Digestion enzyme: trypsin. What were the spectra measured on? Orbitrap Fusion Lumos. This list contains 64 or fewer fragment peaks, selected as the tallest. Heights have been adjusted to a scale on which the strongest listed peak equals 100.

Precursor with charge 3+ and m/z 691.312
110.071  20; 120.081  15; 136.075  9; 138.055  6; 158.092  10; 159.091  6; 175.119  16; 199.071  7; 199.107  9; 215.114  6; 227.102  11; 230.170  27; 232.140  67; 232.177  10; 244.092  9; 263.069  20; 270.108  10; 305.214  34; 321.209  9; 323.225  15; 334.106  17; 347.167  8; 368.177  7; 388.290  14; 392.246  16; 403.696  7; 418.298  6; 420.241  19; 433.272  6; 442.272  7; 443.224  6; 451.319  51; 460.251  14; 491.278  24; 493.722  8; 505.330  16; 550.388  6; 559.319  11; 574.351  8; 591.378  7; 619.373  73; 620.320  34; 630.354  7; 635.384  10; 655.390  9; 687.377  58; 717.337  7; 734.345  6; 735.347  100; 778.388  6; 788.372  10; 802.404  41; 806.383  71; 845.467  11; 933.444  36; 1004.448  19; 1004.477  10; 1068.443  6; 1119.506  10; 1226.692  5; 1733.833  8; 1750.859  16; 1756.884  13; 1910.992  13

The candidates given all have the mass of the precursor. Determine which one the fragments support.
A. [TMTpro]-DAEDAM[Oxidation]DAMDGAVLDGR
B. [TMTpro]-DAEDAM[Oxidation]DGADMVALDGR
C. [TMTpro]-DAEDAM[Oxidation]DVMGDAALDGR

[TMTpro]-DAEDAM[Oxidation]DAMDGAVLDGR, labeled A. Matches (b and y ions) = 17 for A, 13 for B and 12 for C.

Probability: 99%
Fragment ions: b4 at 735.347, b5 at 806.383, y2 at 232.140, y7 at 687.377, y8 at 802.404, y9 at 933.444, whole tag at 305.214, b3 at 620.320, b2 at 491.278, int. M[Oxidation]D at 263.069, b1 at 420.241, b7-CH4SO at 1004.448, int. DAM[Oxidation] at 334.106, a1 at 392.246, y1 at 175.119, y4 at 460.251, y5 at 559.319, y11 at 1119.506, b5-H2O at 788.372, y1-NH3 at 158.092, y10 at 1004.477, int. DGA at 244.092, y3 at 347.167, y6 at 630.354, b4-H2O at 717.337, a5 at 778.388, y4-NH3 at 443.224, y2-NH3 at 215.114, b7 at 1068.443